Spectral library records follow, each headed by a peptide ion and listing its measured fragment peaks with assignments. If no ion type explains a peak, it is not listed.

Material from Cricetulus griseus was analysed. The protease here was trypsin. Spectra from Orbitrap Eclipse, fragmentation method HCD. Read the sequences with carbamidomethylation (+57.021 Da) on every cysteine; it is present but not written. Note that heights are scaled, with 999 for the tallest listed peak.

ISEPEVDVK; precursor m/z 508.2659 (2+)
129.102: 673 [y1-18]
130.086: 169 [y1-17]
147.112: 338 [y1]
173.128: 379 [a2]
183.112: 375 [b2-18]
201.122: 415 [b2]
246.181: 262 [y2]
312.153: 212 [b3-18]
326.170: 65 [int PEV]
343.690: 197 [y6^2+]
361.206: 189 [y3]
441.195: 284 [int PEVD]
460.270: 68 [y4]
499.267: 93 [parent-18^2+]
540.263: 107 [int PEVDV]
589.314: 104 [y5]
686.368: 999 [y6]
797.398: 149 [y7-18]
815.410: 248 [y7]
884.434: 78 [y8-18]
902.442: 847 [y8]
Estimated probability: 99%

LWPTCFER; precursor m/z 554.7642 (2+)
120.081: 61 [immonium F]
159.091: 54 [immonium W]
175.119: 51 [y1]
272.176: 231 [a2]
300.170: 128 [b2]
405.184: 328 [y6^2+]
451.224: 35 [y3]
489.706: 24 [y7-17^2+]
611.260: 116 [y4]
712.302: 97 [y5]
792.330: 54 [y6-17]
809.359: 999 [y6]
Estimated probability: 99%

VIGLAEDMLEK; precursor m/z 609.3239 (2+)
129.102: 213 [y1-18]
130.086: 103 [y1-17]
143.118: 218 [int IG-28]
147.112: 181 [y1]
171.113: 197 [int IG]
185.164: 999 [a2]
213.159: 158 [b2]
215.139: 106 [int LE-28]
242.151: 139 [int GLA]
243.134: 80 [int LE]
270.181: 200 [b3]
389.236: 48 [y3]
520.284: 56 [y4]
635.307: 69 [y5]
764.352: 111 [y6]
835.381: 361 [y7]
948.471: 78 [y8]
1005.489: 994 [y9]
1118.566: 63 [y10]
Estimated probability: 99%

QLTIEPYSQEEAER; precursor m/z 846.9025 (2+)
175.119: 50 [y1]
187.143: 63 [int LT-28]
197.128: 109 [int LT-18]
214.154: 225 [a2]
215.138: 65 [int LT]
224.139: 63 [b2-18]
225.122: 40 [b2-17]
233.128: 19 [int PY-28]
242.149: 213 [b2]
243.134: 38 [int IE]
261.122: 16 [int PY]
325.187: 129 [b3-18]
326.169: 76 [b3-17]
343.197: 148 [b3]
375.201: 40 [y3]
438.270: 69 [b4-18]
439.258: 89 [b4-17]
456.279: 25 [b4]
504.237: 29 [y4]
554.746: 98 [y9^2+]
567.314: 106 [b5-18]
585.319: 40 [b5]
633.284: 38 [y5]
761.335: 30 [y6]
837.899: 174 [parent-18^2+]
838.402: 270 [parent-17^2+]
1011.434: 47 [y8]
1091.458: 21 [y9-17]
1108.486: 999 [y9]
1219.518: 61 [y10-18]
1237.529: 324 [y10]
1350.615: 149 [y11]
1451.666: 242 [y12]
1452.665: 277 [y12 M+1]
Estimated probability: 99%